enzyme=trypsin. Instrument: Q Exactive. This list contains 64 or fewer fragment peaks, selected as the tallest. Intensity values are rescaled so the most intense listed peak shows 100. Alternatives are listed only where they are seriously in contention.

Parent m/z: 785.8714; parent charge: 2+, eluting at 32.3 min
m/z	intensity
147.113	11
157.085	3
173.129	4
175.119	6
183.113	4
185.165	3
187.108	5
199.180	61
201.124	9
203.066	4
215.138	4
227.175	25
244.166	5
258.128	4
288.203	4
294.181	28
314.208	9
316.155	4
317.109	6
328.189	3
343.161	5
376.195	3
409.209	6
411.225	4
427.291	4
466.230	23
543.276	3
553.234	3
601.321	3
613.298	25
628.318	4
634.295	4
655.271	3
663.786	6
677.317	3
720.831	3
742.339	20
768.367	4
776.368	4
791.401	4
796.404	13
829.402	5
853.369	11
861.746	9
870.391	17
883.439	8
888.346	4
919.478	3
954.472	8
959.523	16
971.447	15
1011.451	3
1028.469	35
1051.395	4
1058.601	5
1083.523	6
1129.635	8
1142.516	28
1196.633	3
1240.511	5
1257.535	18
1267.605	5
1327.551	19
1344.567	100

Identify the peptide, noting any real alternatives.
LLSDNGTQEFGDFK (secure, 99%)

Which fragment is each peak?
m/z 147.113: y1
m/z 294.181: y2
m/z 409.209: y3
m/z 466.230: y4
m/z 613.298: y5
m/z 742.339: y6
m/z 870.391: y7
m/z 971.447: y8
m/z 1028.469: y9
m/z 1142.516: y10
m/z 1257.535: y11
m/z 1344.567: y12
m/z 227.175: b2
m/z 314.208: b3
m/z 543.276: b5
m/z 829.402: b8
m/z 853.369: y7-NH3
m/z 1011.451: y9-NH3
m/z 1240.511: y11-NH3
m/z 1327.551: y12-NH3
m/z 663.786: y12-H2O++
m/z 411.225: b4-H2O
m/z 199.180: a2
m/z 173.129: internal LS-CO
m/z 183.113: internal LS-H2O
m/z 201.124: internal LS
m/z 203.066: internal SD
m/z 317.109: internal SDN

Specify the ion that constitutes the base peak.
The ion at m/z 1344.567 is y12, corresponding to the last 12 residues (SDNGTQEFGDFK), charge 1+.

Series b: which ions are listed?
b2, b3, b5 and b8.

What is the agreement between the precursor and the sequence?
From the calculated m/z, 785.8728, an error of -1.8 ppm follows.

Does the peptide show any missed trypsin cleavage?
There are none.